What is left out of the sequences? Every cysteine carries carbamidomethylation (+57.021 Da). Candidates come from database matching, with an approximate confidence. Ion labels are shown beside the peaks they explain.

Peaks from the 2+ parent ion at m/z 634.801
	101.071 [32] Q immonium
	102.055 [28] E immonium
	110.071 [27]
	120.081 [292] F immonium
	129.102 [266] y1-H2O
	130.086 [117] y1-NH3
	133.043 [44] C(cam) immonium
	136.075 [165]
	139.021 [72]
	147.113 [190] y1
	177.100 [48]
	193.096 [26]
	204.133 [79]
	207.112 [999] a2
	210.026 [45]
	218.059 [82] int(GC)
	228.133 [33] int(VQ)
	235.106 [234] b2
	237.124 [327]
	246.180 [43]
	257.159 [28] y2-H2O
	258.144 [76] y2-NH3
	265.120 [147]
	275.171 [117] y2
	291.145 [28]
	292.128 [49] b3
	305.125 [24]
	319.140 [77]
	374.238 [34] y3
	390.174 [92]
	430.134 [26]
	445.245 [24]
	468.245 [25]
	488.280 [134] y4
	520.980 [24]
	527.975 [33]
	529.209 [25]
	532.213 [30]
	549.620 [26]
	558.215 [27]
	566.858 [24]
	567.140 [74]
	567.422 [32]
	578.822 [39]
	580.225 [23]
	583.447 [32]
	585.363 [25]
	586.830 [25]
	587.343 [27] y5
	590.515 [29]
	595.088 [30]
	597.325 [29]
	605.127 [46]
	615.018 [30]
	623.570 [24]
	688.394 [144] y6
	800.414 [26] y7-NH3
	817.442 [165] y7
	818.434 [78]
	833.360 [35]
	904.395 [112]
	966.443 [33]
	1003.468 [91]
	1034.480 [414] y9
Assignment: SFGCETVNVQK
Chance of being right: 99%
Chemical formula: C53H85N15O19S
Matched intensity: 61%
Bond coverage: 9 of 10
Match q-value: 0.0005
Protein: Glutathione-independent formaldehyde dehydrogenase (yycR, Q45604)
Taxon: Bacillus subtilis
Order not shown by the fragments: S1-F2

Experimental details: The sample was prepared from Bacillus subtilis. Recorded for this sample: strain: NCIB3610. Peptides were generated by digestion with trypsin. The instrument used was Q Exactive.